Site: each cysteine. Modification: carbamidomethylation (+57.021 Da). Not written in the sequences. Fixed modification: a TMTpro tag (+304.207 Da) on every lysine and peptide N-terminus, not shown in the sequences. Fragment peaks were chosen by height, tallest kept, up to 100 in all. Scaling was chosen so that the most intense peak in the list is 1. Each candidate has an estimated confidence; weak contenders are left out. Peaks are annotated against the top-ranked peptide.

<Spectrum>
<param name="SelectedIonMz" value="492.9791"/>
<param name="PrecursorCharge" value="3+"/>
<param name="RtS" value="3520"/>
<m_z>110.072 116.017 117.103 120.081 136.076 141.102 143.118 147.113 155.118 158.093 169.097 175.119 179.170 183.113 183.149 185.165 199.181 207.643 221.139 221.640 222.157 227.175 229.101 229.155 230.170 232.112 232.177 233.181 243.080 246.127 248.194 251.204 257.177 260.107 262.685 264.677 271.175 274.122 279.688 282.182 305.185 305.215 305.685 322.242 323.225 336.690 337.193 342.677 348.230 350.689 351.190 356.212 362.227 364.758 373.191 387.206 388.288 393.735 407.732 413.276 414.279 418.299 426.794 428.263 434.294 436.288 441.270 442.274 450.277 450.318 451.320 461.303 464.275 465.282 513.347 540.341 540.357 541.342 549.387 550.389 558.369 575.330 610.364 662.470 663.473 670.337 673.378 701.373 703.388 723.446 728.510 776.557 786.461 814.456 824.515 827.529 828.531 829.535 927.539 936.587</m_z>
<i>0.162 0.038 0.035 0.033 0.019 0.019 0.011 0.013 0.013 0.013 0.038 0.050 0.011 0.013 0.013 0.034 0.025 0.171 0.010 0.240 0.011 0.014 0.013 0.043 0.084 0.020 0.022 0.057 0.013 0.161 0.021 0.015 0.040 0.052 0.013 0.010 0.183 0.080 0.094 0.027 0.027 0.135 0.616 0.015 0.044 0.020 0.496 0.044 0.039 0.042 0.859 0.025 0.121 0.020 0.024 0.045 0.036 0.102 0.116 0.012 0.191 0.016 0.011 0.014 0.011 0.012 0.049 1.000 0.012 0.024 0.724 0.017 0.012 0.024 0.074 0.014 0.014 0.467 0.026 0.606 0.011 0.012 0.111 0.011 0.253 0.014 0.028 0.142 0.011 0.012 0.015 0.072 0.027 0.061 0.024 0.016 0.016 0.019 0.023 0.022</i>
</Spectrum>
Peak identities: 110.07 is H immonium; 199.18 is int LL-CO; 221.64 is b1++; 227.18 is int LL; 232.11 is int VC-CO; 246.13 is int CL-CO; 260.11 is int VC; 271.18 is b2++; 274.12 is int CL; 305.22 is intact tag; 351.19 is b3++; 373.19 is int VCL; 387.21 is int CLL; 407.73 is b4++; 414.28 is a1; 434.29 is y1-NH3; 442.27 is b1; 451.32 is y1; 464.28 is b5++; 513.35 is a2; 541.34 is b2; 550.39 is y2; 663.47 is y3; 673.38 is a3; 701.37 is b3; 776.56 is y4; 786.46 is a4; 814.46 is b4; 927.54 is b5; 936.59 is y5
Top hit: HVCLLVK
Estimated confidence: 0.98
Chemical formula: C55[13C]14H119N13[15N]4O15S; Explained intensity: 65%; Protein: AP-3 complex subunit delta-1 (AP3D1, O14617); Residues: 1115-1121; Neutral mass: 1475.915 Da; Residues whose order the peaks leave open: none

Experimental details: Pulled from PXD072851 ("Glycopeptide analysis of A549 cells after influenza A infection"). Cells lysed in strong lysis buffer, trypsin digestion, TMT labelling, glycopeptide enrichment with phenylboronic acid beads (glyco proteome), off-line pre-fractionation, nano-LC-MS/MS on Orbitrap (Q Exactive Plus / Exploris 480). Recorded for this sample: organism: Homo sapiens; influenza A virus; strain: A549; material: cells; fraction: F13. Proteolysis was carried out with trypsin. Fragmentation technique: HCD.